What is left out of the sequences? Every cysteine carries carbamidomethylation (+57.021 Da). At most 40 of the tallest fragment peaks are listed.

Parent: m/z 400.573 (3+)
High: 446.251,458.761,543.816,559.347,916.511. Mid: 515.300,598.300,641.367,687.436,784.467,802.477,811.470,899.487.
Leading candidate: LGLNDKIGLEK
Estimated confidence: 99%
Molecular formula: C53H94N14O17; Monoisotopic mass: 1198.6921 Da; Intensity explained: 86%; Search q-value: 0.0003; Precursor neutral mass: 1198.697 Da; Residues whose order the peaks leave open: I7-G8, L9-K11
Explained peaks:
559.35  y5
687.44  y6
802.48  y7
916.51  y8
458.76  y8++
515.30  y9++
543.82  y10++
641.37  b6
811.47  b8
784.47  y7-H2O
899.49  y8-NH3

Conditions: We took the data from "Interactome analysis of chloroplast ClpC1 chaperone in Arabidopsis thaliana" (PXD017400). Derived from Arabidopsis thaliana. In vivo substrate trapping of the chloroplast chaperone CLPC1 in Arabidopsis thaliana. Rosette leaf extracts from plants expressing STREPII-tagged CLPC1 wild type or a Walker B trap mutant were affinity purified and analysed by gel-slice LC-MS/MS to find enriched interactors. Strep-Tactin XT affinity purification, SDS-PAGE, 6 gel slices per lane, in-gel trypsin digestion, nanoLC C18 100 min gradient, Q Exactive data-dependent MS/MS. Conditions of this sample: material: rosette leaf, StrepTactin affinity eluate. Enzymatic digestion was performed using trypsin. Analysis was carried out on Q Exactive.